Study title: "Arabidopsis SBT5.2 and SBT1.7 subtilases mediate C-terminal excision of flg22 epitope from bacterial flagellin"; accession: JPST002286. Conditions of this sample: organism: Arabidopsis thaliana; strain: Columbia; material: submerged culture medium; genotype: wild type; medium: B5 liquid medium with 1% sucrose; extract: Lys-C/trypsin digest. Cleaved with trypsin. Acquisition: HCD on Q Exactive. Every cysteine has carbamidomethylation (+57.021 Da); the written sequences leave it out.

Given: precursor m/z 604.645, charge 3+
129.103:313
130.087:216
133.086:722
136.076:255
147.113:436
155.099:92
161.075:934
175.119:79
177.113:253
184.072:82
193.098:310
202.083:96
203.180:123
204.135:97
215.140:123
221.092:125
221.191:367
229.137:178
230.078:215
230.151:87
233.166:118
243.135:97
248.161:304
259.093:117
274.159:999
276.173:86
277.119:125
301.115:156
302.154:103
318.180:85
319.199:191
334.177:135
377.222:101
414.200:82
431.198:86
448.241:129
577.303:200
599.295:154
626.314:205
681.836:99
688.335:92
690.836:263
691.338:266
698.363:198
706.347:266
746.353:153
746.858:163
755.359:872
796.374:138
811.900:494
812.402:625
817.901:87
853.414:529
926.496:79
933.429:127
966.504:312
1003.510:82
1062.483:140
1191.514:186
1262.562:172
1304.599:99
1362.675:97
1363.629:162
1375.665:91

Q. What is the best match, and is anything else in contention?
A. GYLVNDAIIFEAEMVK
Confidence in the match: very strong, 99%

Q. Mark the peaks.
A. y1 147.113, y3 377.222, y5 577.303, y6 706.347, y7 853.414, y8 966.504, b2 221.092, b3 334.177, y1-H2O 129.103, y1-NH3 130.087, y6-H2O 688.335, y12-NH3 1362.675, y12-NH3 2+ 681.836, a2 193.098, internal NDA 301.115, internal NDAI 414.200, internal AEMV 431.198, imm Y 136.076

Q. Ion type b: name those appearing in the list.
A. b2 and b3.